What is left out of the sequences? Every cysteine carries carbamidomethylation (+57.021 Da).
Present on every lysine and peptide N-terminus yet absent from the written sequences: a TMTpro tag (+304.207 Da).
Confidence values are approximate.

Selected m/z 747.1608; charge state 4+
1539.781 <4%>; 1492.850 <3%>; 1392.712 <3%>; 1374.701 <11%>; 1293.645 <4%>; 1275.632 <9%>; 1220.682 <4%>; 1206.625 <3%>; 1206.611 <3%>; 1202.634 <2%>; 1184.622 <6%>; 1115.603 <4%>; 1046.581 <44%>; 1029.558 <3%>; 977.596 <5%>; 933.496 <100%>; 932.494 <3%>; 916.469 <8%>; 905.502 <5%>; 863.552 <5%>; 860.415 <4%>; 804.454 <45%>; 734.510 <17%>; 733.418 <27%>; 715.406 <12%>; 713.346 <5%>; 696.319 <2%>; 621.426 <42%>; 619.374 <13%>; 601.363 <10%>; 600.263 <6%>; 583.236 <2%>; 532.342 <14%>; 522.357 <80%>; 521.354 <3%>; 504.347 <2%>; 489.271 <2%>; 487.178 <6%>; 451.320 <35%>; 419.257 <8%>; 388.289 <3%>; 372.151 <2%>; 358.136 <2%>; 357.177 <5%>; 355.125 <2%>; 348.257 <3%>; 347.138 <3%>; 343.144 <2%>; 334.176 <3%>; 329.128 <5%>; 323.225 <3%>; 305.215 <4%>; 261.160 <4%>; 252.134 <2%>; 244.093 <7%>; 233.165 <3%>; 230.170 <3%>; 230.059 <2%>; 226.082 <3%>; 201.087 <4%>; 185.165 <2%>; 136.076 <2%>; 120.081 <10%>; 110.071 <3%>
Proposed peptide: NLSNAEICSVFLLDQNELVAK
Estimated confidence: 0.99
Formula: C119[13C]14H219N29[15N]4O41S; Calculated monoisotopic mass: 2984.6138 Da; Precursor mass error: +0.1 ppm; Cleavages seen: 18 of 20; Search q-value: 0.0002; Measured neutral mass: 2984.614 Da; Order not fixed by the main ion series: D14-Q15
Interpreted peaks: 120.081 -> imm F | 201.087 -> internal AE | 233.165 -> internal FL-CO | 244.093 -> internal DQ | 261.160 -> internal FL | 305.215 -> intact tag | 329.128 -> internal CSV-H2O | 334.176 -> internal SVF | 347.138 -> internal CSV | 357.177 -> internal LDQ | 358.136 -> internal DQN | 372.151 -> internal QNE | 419.257 -> b1 | 451.320 -> y1 | 487.178 -> internal DQNE | 489.271 -> internal FLLD | 504.347 -> a2 | 522.357 -> y2 | 532.342 -> b2 | 601.363 -> b3-H2O | 619.374 -> b3 | 621.426 -> y3 | 715.406 -> b4-H2O | 733.418 -> b4 | 734.510 -> y4 | 804.454 -> b5 | 863.552 -> y5 | 905.502 -> a6 | 916.469 -> b6-NH3 | 933.496 -> b6 | 977.596 -> y6 | 1029.558 -> b7-NH3 | 1046.581 -> b7 | 1206.611 -> b8 | 1220.682 -> y8 | 1275.632 -> b9-H2O | 1293.645 -> b9 | 1374.701 -> b10-H2O | 1392.712 -> b10 | 1539.781 -> b11

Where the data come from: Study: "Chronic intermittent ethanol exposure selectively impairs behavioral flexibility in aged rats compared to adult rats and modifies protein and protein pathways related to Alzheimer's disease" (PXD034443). The sample derives from Rattus norvegicus. The sample: material: hippocampus; time: young adult (8 weeks old at start); tmt mix: ethanol gavage and water gavage rats; fraction: 5. Protease: trypsin. Spectrometer: Q Exactive HF.